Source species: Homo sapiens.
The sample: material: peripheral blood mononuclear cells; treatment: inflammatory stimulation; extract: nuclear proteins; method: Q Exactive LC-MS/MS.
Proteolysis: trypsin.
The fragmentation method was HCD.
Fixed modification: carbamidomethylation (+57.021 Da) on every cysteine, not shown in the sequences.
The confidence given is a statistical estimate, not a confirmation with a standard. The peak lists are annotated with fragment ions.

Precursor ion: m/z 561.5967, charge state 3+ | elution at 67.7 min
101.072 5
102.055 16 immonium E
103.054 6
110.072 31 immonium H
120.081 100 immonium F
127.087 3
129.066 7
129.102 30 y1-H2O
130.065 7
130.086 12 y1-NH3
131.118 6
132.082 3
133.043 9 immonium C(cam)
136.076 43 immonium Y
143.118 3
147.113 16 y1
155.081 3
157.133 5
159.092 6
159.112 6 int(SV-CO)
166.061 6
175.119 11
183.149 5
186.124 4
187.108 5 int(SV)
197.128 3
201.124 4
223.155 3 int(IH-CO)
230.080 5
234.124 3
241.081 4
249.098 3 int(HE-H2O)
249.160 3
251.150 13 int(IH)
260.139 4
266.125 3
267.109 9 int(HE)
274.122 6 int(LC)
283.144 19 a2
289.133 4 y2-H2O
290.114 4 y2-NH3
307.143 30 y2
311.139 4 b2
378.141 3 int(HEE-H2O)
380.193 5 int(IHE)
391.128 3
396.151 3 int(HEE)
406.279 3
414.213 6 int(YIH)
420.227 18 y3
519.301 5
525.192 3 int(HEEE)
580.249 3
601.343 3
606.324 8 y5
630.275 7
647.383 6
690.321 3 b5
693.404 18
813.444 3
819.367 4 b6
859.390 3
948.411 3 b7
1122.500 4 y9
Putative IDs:
#1 FYIHEEEESVLCK (confidence 0.99)
Source protein: Protein TASOR (TASOR, Q9UK61); Species: Homo sapiens; Measured neutral mass: 1681.768 Da; Stretches of unproven order: F1-Y2, I3-H4, S9-V10